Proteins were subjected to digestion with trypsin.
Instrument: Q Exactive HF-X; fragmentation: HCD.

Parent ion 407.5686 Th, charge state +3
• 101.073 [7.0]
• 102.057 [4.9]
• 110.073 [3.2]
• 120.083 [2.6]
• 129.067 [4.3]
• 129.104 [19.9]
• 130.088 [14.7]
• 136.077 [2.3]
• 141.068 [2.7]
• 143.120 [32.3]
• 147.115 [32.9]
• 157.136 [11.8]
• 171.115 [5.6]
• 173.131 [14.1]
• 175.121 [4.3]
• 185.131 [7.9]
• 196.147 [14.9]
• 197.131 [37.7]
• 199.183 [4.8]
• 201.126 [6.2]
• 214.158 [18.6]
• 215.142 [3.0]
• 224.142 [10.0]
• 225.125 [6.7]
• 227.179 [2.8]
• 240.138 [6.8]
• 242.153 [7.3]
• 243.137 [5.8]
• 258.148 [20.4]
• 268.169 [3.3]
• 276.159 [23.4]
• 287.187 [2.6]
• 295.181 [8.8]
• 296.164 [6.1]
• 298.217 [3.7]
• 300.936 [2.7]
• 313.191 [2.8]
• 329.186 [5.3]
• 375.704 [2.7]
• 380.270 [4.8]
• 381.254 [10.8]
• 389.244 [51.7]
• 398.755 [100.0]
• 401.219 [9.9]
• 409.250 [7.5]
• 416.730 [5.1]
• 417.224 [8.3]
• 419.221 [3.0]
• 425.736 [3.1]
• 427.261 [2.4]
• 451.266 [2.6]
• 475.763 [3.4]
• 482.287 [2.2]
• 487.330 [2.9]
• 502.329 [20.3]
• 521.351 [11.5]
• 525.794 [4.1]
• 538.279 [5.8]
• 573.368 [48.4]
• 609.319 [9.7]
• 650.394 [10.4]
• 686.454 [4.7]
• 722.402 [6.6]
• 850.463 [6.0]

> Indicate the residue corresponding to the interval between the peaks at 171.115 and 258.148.
The gap equals 87.033 and corresponds to serine (S), which has a residue mass of 87.032.

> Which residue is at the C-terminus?
Residue: arginine (R).

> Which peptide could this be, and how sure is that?
GISIQIAHPER
ID confidence: firm, 99%

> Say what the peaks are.
101.073 is immonium Q, 102.057 is immonium E, 110.073 is immonium H, 143.120 is a2, 171.115 is b2, 175.121 is y1, 240.138 is b3-H2O, 258.148 is b3, 401.219 is y3, 416.730 is y7-H2O++, 417.224 is y7-NH3++, 425.736 is y7++, 525.794 is y9++, 538.279 is y4, 609.319 is y5, 722.402 is y6, 850.463 is y7

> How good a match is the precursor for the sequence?
The expected m/z is 407.5630, making the error +13.6 ppm.

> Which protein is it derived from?
Tyrosine-protein phosphatase (C122C_0415, A0ABM9V1U6, Leuconostoc gasicomitatum), residues 130 to 140; the same sequence is also encoded elsewhere (other genes: 1).

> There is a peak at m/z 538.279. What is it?
Peak at m/z 538.279, assigned y4: the last 4 residues (HPER), charge 1+.

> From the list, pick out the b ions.
b2 and b3.